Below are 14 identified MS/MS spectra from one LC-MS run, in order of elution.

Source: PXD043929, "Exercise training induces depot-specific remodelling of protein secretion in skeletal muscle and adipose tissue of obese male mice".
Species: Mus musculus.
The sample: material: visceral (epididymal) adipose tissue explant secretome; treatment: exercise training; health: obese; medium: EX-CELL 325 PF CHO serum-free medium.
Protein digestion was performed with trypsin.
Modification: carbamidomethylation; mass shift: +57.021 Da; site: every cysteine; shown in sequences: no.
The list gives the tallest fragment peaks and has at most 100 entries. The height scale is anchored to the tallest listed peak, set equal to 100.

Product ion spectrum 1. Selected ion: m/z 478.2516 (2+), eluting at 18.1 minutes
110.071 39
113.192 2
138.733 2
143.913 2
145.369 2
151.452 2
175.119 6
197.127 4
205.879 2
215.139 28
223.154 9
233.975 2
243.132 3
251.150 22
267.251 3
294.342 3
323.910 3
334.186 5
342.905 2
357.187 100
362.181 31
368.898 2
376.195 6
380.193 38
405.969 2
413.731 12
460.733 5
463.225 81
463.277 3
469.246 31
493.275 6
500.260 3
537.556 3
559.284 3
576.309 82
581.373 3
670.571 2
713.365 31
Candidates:
* ELHLSSNR | almost certain
PTMs: none; Order taken from the database: S6-N7
Ion assignments: 110.071 [imm(H)], 175.119 [y1], 215.139 [a2], 223.154 [int LH-CO], 243.132 [b2], 251.150 [int LH], 357.187 [y6^2], 362.181 [b3-H2O], 376.195 [y3], 380.193 [b3], 413.731 [y7^2], 463.225 [y4], 469.246 [precursor-H2O^2], 493.275 [b4], 559.284 [y5-NH3], 576.309 [y5], 713.365 [y6]

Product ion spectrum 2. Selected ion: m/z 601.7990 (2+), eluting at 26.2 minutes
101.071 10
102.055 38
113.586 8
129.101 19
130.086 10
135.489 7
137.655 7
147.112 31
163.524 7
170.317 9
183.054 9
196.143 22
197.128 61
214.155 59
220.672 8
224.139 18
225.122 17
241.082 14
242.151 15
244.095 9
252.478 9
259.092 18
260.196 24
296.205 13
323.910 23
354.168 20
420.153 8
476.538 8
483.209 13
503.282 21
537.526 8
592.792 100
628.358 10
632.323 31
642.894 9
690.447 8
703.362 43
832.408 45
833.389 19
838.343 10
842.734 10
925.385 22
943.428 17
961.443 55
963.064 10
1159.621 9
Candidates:
* QLEEAENELK | almost certain
PTMs: none; Order taken from the database: Q1-L2, N7-E8
Ion assignments: 101.071 [a1], 102.055 [imm(E)], 129.101 [y1-H2O], 130.086 [y1-NH3], 147.112 [y1], 214.155 [a2], 224.139 [b2-H2O], 225.122 [b2-NH3], 241.082 [int EE-H2O], 242.151 [b2], 259.092 [int EE], 260.196 [y2], 354.168 [b3-NH3], 483.209 [b4-NH3], 503.282 [y4], 592.792 [precursor-H2O^2], 632.323 [y5], 703.362 [y6], 832.408 [y7], 925.385 [b8-H2O], 943.428 [y8-H2O], 961.443 [y8]

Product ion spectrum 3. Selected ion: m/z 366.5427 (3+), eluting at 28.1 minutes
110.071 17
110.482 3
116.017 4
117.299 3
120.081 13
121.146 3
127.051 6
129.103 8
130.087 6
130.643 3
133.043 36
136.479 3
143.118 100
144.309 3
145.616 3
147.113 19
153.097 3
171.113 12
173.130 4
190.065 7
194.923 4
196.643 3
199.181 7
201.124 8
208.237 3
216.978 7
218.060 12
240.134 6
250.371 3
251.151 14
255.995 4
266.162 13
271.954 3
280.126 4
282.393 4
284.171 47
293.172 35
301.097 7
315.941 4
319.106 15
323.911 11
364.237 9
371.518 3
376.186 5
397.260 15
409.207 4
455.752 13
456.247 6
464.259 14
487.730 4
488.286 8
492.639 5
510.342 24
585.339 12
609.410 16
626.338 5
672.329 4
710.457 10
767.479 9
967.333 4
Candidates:
* GLCGTVLIHK | almost certain
PTMs: only the fixed ones; Order taken from the database: G1-L2
Ion assignments: 110.071 [imm(H)], 129.103 [y1-H2O], 130.087 [y1-NH3], 133.043 [imm(C(cam))], 143.118 [a2], 147.113 [y1], 171.113 [b2], 173.130 [int TV-CO], 190.065 [int CG-CO], 201.124 [int TV], 218.060 [int CG], 251.151 [int IH], 266.162 [y2-H2O], 284.171 [y2], 301.097 [int CGT-H2O], 319.106 [int CGT], 364.237 [int LIH], 397.260 [y3], 464.259 [y8^2], 510.342 [y4], 609.410 [y5], 710.457 [y6], 767.479 [y7]

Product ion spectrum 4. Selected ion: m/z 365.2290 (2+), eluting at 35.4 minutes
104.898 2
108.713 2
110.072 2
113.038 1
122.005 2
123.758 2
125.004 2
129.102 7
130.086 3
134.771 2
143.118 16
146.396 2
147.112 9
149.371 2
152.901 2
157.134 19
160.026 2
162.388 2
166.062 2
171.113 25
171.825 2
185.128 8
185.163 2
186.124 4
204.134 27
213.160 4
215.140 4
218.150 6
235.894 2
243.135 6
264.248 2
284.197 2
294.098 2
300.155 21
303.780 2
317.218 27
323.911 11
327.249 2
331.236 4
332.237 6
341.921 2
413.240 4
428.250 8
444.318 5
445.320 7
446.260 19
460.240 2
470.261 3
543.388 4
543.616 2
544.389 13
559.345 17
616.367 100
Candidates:
* LGLELGK | almost certain
PTMs: none; Order taken from the database: none
Ion assignments: 129.102 [y1-H2O], 130.086 [y1-NH3], 143.118 [a2], 147.112 [y1], 171.113 [b2], 186.124 [y2-H2O], 204.134 [y2], 215.140 [int LE-CO], 243.135 [int LE], 284.197 [b3], 300.155 [int GLE], 317.218 [y3], 413.240 [b4], 428.250 [y4-H2O], 446.260 [y4], 559.345 [y5], 616.367 [y6]

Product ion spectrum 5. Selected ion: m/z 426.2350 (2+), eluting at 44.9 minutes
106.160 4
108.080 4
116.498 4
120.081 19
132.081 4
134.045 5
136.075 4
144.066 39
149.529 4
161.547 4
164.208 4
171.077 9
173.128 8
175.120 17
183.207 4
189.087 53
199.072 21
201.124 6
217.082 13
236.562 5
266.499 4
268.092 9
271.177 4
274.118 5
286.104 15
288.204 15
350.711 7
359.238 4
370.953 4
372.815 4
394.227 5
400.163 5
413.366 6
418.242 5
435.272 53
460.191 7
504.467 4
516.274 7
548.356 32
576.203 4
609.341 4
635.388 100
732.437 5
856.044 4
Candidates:
* DTSLFLR | almost certain
PTMs: none; Order taken from the database: D1-T2
Ion assignments: 120.081 [imm(F)], 173.128 [int SL-CO], 175.120 [y1], 189.087 [a2], 199.072 [b2-H2O], 201.124 [int SL], 217.082 [b2], 271.177 [y2-NH3], 286.104 [b3-H2O], 288.204 [y2], 418.242 [y3-NH3], 435.272 [y3], 548.356 [y4], 635.388 [y5]

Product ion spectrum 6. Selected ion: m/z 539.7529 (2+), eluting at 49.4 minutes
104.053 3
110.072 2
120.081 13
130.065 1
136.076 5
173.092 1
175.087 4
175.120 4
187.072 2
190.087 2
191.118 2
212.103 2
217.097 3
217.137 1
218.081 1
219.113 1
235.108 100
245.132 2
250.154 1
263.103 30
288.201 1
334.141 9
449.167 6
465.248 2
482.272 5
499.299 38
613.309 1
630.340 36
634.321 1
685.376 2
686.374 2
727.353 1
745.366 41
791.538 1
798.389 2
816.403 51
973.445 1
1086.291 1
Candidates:
* DFADMPNLR | almost certain
PTMs: none; Order taken from the database: D1-F2, P6-N7
Ion assignments: 104.053 [imm(M)], 120.081 [imm(F)], 175.120 [y1], 187.072 [int AD], 191.118 [int FA-CO], 212.103 [int PN], 219.113 [int FA], 235.108 [a2], 250.154 [y4^2], 263.103 [b2], 288.201 [y2], 334.141 [b3], 449.167 [b4], 482.272 [y4-NH3], 499.299 [y4], 613.309 [y5-NH3], 630.340 [y5], 727.353 [y6-H2O], 745.366 [y6], 798.389 [y7-H2O], 816.403 [y7]

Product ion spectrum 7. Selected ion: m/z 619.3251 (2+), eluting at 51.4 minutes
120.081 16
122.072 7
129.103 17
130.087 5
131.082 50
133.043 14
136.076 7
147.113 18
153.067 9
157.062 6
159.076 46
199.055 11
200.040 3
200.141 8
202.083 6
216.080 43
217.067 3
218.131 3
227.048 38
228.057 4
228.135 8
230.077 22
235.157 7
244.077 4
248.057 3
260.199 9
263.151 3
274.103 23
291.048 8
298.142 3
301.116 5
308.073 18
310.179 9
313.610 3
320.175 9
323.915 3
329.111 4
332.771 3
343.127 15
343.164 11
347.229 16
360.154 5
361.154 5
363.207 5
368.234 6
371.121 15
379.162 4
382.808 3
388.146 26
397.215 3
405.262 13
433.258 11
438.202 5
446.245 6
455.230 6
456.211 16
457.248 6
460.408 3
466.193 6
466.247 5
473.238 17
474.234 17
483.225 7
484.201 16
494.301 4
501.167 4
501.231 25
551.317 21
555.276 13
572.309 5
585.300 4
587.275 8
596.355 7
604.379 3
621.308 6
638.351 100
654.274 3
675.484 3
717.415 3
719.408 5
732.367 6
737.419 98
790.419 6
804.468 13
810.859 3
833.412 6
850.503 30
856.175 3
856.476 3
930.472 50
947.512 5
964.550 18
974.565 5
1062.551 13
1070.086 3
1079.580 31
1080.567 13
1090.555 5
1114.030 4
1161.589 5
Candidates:
* SADNLVSGFSLK | almost certain
PTMs: none; Order taken from the database: S1-A2
Ion assignments: 120.081 [imm(F)], 129.103 [y1-H2O], 130.087 [y1-NH3], 131.082 [a2], 147.113 [y1], 159.076 [b2], 200.141 [int NL-CO], 202.083 [int DN-CO], 228.135 [int NL], 230.077 [int DN], 260.199 [y2], 274.103 [b3], 301.116 [int ADN], 343.164 [int DNL], 347.229 [y3], 360.154 [a4], 371.121 [b4-NH3], 379.162 [int SGFS], 388.146 [b4], 473.238 [a5], 483.225 [b5-H2O], 484.201 [b5-NH3], 494.301 [y4], 501.231 [b5], 551.317 [y5], 638.351 [y6], 719.408 [y7-H2O], 737.419 [y7], 850.503 [y8], 947.512 [y9-NH3], 964.550 [y9], 1062.551 [y10-NH3], 1079.580 [y10]

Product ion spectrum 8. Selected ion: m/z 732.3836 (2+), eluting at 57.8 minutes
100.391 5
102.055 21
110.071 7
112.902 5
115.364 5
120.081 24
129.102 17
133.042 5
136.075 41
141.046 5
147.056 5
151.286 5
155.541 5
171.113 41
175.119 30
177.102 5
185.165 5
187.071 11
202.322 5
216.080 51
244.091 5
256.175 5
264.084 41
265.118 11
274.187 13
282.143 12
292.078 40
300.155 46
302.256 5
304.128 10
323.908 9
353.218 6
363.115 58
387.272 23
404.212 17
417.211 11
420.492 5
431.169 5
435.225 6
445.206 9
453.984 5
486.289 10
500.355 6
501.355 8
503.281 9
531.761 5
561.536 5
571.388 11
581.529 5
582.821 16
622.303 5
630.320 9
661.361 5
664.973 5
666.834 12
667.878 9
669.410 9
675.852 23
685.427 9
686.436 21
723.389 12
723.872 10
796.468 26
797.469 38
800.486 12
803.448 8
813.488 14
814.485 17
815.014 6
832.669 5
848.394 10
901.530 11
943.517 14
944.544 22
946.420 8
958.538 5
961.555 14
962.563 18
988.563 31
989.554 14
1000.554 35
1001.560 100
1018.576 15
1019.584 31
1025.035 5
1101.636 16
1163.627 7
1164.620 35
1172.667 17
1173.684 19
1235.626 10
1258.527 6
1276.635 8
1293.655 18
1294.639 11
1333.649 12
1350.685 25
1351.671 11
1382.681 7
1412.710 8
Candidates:
* CMALSTAILVGEAK | almost certain
PTMs: only the fixed ones; Order taken from the database: C1-M2, A7-I8, G11-K14
Ion assignments: 102.055 [imm(E)], 129.102 [y1-H2O], 133.042 [a1], 264.084 [a2], 292.078 [b2], 363.115 [b3], 404.212 [y4], 503.281 [y5], 723.872 [precursor-NH3^2], 800.486 [y8], 848.394 [b8], 901.530 [y9], 988.563 [y10], 1101.636 [y11]

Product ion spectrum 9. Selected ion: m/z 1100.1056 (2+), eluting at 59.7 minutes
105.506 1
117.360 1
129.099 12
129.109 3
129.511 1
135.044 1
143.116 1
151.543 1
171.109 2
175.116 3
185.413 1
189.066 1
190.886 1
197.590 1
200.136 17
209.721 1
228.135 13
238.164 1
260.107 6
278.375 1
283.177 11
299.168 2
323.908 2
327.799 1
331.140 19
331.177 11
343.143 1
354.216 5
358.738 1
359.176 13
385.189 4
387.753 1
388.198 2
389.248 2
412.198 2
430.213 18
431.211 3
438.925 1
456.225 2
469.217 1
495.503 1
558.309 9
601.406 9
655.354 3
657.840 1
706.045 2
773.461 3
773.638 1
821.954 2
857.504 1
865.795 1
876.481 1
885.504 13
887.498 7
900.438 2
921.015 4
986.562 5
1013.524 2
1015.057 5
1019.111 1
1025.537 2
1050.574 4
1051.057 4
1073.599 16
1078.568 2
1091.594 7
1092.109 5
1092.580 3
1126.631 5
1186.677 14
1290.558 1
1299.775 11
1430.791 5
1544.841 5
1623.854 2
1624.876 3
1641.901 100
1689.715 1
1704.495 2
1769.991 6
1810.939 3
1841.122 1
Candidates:
* VAGMAKPNMIISVNGDLVTIR | almost certain
PTMs: none; Order taken from the database: G15-D16, L17-V18, T19-I20
Ion assignments: 143.116 [a2], 171.109 [b2], 175.116 [y1], 200.136 [a3], 228.135 [b3], 260.107 [int AGM], 343.143 [int PNM], 359.176 [b4], 389.248 [y3], 412.198 [b5-H2O], 430.213 [b5], 456.225 [int PNMI], 558.309 [b6], 601.406 [y5], 655.354 [b7], 773.461 [y7], 876.481 [y16-H2O^2], 885.504 [y16^2], 887.498 [y8], 900.438 [b9], 921.015 [y17^2], 986.562 [y9], 1013.524 [b10], 1015.057 [y19^2], 1050.574 [y20^2], 1073.599 [y10], 1091.594 [precursor-NH3^2], 1126.631 [b11], 1186.677 [y11], 1299.775 [y12], 1430.791 [y13], 1544.841 [y14], 1624.876 [y15-NH3], 1641.901 [y15], 1769.991 [y16], 1810.939 [b18]

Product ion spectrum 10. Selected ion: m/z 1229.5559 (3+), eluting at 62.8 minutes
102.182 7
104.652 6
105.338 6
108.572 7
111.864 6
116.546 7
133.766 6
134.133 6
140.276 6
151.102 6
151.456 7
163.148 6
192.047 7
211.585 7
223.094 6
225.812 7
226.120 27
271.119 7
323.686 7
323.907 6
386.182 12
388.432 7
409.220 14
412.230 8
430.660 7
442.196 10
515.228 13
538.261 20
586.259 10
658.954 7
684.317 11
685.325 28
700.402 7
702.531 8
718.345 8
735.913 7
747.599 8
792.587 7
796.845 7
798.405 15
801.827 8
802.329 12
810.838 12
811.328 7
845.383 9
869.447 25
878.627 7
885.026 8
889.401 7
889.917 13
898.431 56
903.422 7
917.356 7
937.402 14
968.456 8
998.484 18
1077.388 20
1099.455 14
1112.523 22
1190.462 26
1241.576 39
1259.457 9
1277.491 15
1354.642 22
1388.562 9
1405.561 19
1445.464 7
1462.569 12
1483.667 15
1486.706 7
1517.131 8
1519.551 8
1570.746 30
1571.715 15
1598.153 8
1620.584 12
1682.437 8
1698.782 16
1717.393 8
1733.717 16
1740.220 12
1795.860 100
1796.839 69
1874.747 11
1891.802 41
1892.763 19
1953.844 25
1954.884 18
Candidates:
* TFHEASEDCISQGGTLGTPQSELENEALFEYAR | almost certain
PTMs: only the fixed ones; Order taken from the database: T1-H3, S6-E7, G14-T15, G17-T18, S21-E22, Y31-R33
Ion assignments: 386.182 [b3], 409.220 [y3], 515.228 [b4], 538.261 [y4], 586.259 [b5], 684.317 [int PQSELE], 685.325 [y5], 798.405 [y6], 801.827 [b15-H2O^2], 802.329 [b7], 810.838 [b15^2], 869.447 [y7], 889.401 [y15-H2O^2], 889.917 [y15-NH3^2], 898.431 [y15^2], 917.356 [b8], 937.402 [b18-H2O^2], 968.456 [y17-H2O^2], 998.484 [y8], 1077.388 [b9], 1112.523 [y9], 1190.462 [b10], 1241.576 [y10], 1277.491 [b11], 1354.642 [y11], 1388.562 [b12-NH3], 1405.561 [b12], 1462.569 [b13], 1570.746 [y13], 1698.782 [y14], 1733.717 [b16], 1795.860 [y15], 1874.747 [b18-NH3], 1891.802 [b18]

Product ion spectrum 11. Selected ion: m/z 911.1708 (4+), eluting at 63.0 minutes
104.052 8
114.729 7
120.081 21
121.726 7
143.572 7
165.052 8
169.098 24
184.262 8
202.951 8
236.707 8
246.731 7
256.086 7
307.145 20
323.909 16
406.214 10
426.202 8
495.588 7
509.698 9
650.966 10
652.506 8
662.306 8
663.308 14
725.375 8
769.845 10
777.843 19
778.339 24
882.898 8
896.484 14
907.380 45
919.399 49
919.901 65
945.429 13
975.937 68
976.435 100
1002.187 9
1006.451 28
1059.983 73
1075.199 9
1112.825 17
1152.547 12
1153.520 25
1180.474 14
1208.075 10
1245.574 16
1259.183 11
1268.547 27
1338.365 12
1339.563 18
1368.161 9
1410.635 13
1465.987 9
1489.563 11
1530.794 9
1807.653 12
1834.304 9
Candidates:
* KAHCLSEVEHDTM(+15.99)PADLPAIAADFVEDQEVCK | highly likely
PTMs: oxidation on M13; Order taken from the database: K1-M13, P14-D16, P18-A19, Q28-E29, C31-K32
Ion assignments: 104.052 [imm(M)], 120.081 [imm(F)], 169.098 [int PA], 307.145 [y2], 406.214 [y3], 650.966 [b17^3], 663.308 [y5], 777.843 [b13^2], 778.339 [y6], 907.380 [y7], 919.399 [b16^2], 919.901 [b16^2 iso1], 975.937 [b17^2], 976.435 [b17^2 iso1], 1006.451 [y8], 1059.983 [b19^2], 1153.520 [y9], 1268.547 [y10], 1339.563 [y11], 1368.161 [b25^2], 1410.635 [y12]

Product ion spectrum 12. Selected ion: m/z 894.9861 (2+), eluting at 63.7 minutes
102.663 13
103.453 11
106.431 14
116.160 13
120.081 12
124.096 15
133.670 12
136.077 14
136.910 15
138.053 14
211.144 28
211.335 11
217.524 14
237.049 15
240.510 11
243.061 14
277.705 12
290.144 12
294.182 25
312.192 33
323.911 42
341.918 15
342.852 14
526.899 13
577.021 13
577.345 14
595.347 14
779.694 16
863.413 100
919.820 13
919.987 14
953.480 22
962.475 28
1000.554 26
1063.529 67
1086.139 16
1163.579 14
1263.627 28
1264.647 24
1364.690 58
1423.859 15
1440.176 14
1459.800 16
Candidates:
* LPTITTVTVPAGYNWR | highly likely
PTMs: none; Order taken from the database: L1-P2, T6-V7, P10-R16
Ion assignments: 136.077 [imm(Y)], 211.144 [b2], 294.182 [b3-H2O], 312.192 [b3], 863.413 [y7], 962.475 [y8], 1063.529 [y9], 1263.627 [y11], 1364.690 [y12]

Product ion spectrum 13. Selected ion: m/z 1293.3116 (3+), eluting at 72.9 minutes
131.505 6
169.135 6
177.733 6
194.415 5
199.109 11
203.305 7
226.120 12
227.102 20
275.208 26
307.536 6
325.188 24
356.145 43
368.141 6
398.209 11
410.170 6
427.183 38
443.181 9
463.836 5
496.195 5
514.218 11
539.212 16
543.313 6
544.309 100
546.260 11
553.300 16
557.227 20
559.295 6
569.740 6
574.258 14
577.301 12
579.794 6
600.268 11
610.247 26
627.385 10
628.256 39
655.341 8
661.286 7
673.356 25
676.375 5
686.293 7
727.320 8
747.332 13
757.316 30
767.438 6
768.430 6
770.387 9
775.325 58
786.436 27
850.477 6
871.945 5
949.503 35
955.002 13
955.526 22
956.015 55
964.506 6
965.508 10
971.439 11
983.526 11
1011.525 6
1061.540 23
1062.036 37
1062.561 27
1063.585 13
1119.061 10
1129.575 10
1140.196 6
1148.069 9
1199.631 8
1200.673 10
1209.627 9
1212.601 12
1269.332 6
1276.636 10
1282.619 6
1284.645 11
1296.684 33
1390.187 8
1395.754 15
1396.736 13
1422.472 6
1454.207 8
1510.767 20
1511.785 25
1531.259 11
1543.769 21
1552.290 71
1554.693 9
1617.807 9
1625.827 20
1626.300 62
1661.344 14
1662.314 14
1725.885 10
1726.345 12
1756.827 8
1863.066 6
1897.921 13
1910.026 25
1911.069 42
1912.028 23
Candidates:
* GGSPEEAFPVQLDLTTNPQGDTLDVSFLYLEPGDKK | highly likely
PTMs: none; Order taken from the database: G1-E5, P9-V10, D13-N17, P18-L23, F27-L28, P32-D34
Ion assignments: 199.109 [int PE-CO], 226.120 [int PQ], 227.102 [int PE], 275.208 [y2], 325.188 [int PVQ], 356.145 [int PEE], 410.170 [b5-H2O], 427.183 [int PEEA], 539.212 [b6-H2O], 544.309 [y5], 553.300 [int PVQLD], 557.227 [b6], 610.247 [b7-H2O], 628.256 [b7], 655.341 [y6-H2O], 673.356 [y6], 747.332 [a8], 757.316 [b8-H2O], 768.430 [y7-H2O], 775.325 [b8], 786.436 [y7], 949.503 [y8], 971.439 [b10], 1061.540 [y19^2], 1062.036 [y19^2 iso1], 1209.627 [y10], 1212.601 [b12], 1296.684 [y11], 1390.187 [y25^2], 1395.754 [y12], 1454.207 [y26^2], 1510.767 [y13], 1543.769 [y28-NH3^2], 1552.290 [y28^2], 1625.827 [y29^2], 1661.344 [y30^2], 1725.885 [y31^2], 1756.827 [b17]

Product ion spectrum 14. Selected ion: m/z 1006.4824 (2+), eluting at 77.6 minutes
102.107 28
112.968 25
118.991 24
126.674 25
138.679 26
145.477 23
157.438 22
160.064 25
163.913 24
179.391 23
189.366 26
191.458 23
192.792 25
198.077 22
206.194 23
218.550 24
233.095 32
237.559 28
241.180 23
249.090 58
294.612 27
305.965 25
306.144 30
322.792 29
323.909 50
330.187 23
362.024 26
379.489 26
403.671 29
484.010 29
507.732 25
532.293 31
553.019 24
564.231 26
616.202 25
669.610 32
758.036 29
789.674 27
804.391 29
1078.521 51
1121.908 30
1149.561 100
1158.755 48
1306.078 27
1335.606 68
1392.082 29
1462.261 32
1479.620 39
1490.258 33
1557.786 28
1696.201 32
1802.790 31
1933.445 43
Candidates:
* TM(+15.99)LDSLWAAAQEFQAWK | highly likely
PTMs: oxidation on M2; Order taken from the database: T1-M2, L3-S5, L6-W7, A9-F13, Q14-K17
Ion assignments: 249.090 [b2], 532.293 [y4], 564.231 [b5], 1078.521 [y9], 1149.561 [y10]